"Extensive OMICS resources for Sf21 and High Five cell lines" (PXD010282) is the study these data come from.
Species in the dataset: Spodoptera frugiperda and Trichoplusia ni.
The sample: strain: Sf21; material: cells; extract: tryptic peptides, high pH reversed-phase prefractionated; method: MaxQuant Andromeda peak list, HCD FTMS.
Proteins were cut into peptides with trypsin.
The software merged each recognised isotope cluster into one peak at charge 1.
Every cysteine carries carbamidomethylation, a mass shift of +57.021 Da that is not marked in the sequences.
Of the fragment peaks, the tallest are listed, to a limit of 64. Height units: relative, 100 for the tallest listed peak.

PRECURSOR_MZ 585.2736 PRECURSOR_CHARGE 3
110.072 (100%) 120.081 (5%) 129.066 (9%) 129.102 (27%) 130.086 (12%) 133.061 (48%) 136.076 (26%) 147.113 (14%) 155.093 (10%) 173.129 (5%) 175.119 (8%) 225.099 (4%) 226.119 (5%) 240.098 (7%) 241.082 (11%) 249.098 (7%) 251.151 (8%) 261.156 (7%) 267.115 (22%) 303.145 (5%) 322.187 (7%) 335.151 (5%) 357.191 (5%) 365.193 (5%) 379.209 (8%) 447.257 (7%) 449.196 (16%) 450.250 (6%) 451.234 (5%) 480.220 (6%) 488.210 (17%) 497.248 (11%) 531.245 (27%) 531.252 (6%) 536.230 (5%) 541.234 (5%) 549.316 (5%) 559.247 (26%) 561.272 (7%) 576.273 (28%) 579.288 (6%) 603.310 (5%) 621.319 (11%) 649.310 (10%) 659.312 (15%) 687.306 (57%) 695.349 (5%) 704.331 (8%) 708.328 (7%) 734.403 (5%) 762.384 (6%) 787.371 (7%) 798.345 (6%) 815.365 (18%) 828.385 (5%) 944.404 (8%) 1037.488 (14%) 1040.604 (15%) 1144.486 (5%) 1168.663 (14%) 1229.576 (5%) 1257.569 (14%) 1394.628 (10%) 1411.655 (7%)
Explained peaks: y1 (133.061), y4 (497.248), b4 (488.210), b5 (559.247), b6 (687.306), b7 (815.365), b8 (944.404), b10 (1144.486), b11 (1257.569), b12 (1394.628), y4-17 (480.220), b5-18 (541.234), b6-18(2+) (335.151), b7-17 (798.345), a5 (531.252), a6 (659.312), a7 (787.371), a11 (1229.576), internal LH (251.151), internal ALH (322.187), internal HQV (365.193), internal LHQ (379.209), Imm-H (110.072)
Possible peptides: {"TDRDAQQEEALHQVN": "99%"}
Modifications: none
Elemental formula: C70H112N24O29
Precursor error: -2.1 ppm
Explained intensity: 49%
Cleavages seen: 9 of 14
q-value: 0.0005
Neutral mass: 1752.799 Da
Order taken from the database: T1-D4, E9-A10, Q13-V14